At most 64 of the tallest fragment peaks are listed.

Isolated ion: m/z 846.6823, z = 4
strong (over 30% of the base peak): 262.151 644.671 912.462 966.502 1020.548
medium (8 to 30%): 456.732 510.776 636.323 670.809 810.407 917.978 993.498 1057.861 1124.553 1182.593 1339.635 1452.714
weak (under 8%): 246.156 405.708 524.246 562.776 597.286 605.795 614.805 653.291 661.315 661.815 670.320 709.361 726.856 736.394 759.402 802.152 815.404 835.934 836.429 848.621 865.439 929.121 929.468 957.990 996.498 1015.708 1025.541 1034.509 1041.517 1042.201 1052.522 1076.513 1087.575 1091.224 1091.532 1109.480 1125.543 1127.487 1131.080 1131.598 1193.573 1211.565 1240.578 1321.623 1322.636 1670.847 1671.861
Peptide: LVADTVHEQMSQLPPTTRPFDPITGKFDSR
Conf.: 99%
Modifications: none; Molecular formula: C149H235N41O47S; Calculated monoisotopic mass: 3382.6980 Da; Error: +0.6 ppm; Share of listed intensity explained: 70%; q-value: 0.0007; Protein match: Parvulin-like PPIase (CCNA_01971, A0A0H3C975); Protein's organism: Caulobacter vibrioides; Order not shown by the fragments: L1-V2, A3-V6, P15-D21, P22-I23, G25-K26, F27-D28, S29-R30
Annotated peaks: y17^2 at 966.502, y2 at 262.151, y9 at 1020.548, y17^3 at 644.671, y16^2 at 917.978, b13 at 1452.714, b12 at 1339.635, y7 at 810.407, y9^2 at 510.776, y28^3 at 1057.861, b9 at 993.498, b10 at 1124.553, b21^2 at 1182.593, b11 at 1211.565, b12^2 at 670.320, b28^3 at 1041.517, b12-18 iso1 at 1322.636, y6 at 709.361, b11-18 at 1193.573, y13-18^2 at 759.402, b12-17^2 at 661.815, b13^2 at 726.856, b15-17^2 at 815.404, b7 at 736.394, y4 at 524.246, y17-17^2 at 957.990, b8 at 865.439, b12-18 at 1321.623, y24^3 at 929.121, b11-18^2 at 597.286, y7^2 at 405.708, b12-18^2 at 661.315, b10^2 at 562.776

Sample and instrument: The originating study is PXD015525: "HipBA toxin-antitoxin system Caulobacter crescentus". The sample was prepared from Caulobacter vibrioides NA1000. Cells lysed by pressure disruption, TCA/acetone protein precipitation, Lys-C/trypsin digestion, SCX fractionation, Fe-IMAC phosphopeptide enrichment; nano-LC C18 reversed phase, Q Exactive data-dependent MS/MS, positive mode. Recorded for this sample: strain: NA1000; material: cells; genotype: wild type; time: exponential phase; medium: PYE; extract: SCX fraction, IMAC phosphopeptide enrichment. The protease used was trypsin. The instrument was Q Exactive, and the fragmentation method was HCD.